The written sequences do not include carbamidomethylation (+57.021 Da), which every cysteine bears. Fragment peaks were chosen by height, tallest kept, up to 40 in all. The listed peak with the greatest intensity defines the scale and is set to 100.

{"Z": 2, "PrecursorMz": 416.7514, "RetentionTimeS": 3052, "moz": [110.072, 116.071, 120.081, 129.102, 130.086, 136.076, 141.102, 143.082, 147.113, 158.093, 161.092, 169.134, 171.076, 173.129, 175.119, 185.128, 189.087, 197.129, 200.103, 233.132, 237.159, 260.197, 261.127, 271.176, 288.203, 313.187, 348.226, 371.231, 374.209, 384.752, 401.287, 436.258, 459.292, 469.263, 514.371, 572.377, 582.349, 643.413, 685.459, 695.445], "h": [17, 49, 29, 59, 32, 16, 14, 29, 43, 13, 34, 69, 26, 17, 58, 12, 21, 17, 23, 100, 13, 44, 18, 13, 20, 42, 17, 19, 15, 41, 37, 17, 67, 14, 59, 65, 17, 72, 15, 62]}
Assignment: M[+15.9949]LLAQLK
How sure: near certain
Monoisotopic mass: 831.4888 Da
Share of listed intensity explained: 43%
Bond coverage: 5 of 6
Precursor neutral mass: 831.488 Da
Peak assignments: 129.102 -> y1-H2O | 130.086 -> y1-NH3 | 147.113 -> y1 | 197.129 -> b2-CH4SO | 233.132 -> a2 | 260.197 -> y2 | 261.127 -> b2 | 313.187 -> internal LAQ | 371.231 -> y3-NH3 | 374.209 -> b3 | 384.752 -> precursor-CH4SO++ | 459.292 -> y4 | 572.377 -> y5 | 685.459 -> y6

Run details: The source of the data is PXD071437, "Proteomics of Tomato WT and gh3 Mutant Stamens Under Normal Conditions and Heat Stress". The sample comes from Solanum lycopersicum. Recorded for this sample: strain: Micro-Tom; material: stamens from 10 mm floral buds. Digested with trypsin. These spectra were measured on Q Exactive.